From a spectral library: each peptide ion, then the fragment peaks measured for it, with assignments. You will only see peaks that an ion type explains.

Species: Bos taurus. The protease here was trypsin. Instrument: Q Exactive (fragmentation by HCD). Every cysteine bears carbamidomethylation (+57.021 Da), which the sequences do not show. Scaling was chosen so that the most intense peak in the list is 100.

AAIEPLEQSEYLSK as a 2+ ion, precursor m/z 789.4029
147.113 12 y1+
234.146 9 y2+
256.165 37 b3+
357.213 11 a4+
385.208 16 b4+
597.306 60 y10++
726.372 10 y6+
854.425 12 y7+
983.469 21 y8+
1193.606 100 y10+
1322.647 13 y11+
Certainty: good, 90%

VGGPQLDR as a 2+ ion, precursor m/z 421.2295
157.097 71 b2+
175.119 80 y1+
314.674 48 y5++
343.184 21 y6++
403.230 27 y3+
531.288 23 y4+
685.358 35 y6+
742.387 100 y7+
Certainty: firm, 99%